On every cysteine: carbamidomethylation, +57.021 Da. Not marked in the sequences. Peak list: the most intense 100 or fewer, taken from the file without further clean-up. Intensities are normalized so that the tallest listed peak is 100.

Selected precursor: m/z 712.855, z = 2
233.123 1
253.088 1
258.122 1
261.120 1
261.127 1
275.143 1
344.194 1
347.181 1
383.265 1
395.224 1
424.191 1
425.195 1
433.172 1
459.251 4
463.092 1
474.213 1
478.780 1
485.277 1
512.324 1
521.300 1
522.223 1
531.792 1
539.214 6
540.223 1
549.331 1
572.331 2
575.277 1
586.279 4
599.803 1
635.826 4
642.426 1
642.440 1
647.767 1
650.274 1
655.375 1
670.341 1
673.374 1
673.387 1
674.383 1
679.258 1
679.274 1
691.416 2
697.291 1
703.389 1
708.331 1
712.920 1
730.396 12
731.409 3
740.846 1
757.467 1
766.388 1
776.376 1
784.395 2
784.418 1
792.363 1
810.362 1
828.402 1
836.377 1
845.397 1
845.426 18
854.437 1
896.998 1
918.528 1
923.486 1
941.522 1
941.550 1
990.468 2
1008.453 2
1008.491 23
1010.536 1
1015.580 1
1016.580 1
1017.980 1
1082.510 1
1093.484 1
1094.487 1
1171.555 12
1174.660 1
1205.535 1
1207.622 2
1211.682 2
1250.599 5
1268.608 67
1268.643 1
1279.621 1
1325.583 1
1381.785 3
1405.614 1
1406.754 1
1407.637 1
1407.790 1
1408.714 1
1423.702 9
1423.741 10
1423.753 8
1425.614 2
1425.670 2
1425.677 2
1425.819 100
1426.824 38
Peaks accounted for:
- 459.251: y3
- 572.331: y4
- 673.374: y5
- 730.396: y6
- 845.426: y7
- 1008.491: y8
- 1171.555: y9
- 586.279: y9 2+
- 1268.608: y10
- 1250.599: b11
- 655.375: y5-H2O
- 828.402: y7-NH3
- 990.468: y8-H2O
- 539.214: int(PYYD)
Peptide: GVPYYDGTIFHR
Estimated probability: 99%
Modifications: none
Monoisotopic mass: 1423.6884 Da
Explained intensity: 40%
Cleavages seen: 9 of 11
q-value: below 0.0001
Residues whose order the peaks leave open: G1-V2, F10-H11

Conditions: The sample derives from Chryseobacterium nematophagum. Conditions of this sample: material: culture supernatant (secreted proteins); time: overnight culture; extract: TCA precipitation. Digestion enzyme: trypsin. The spectra were recorded on timsTOF HT.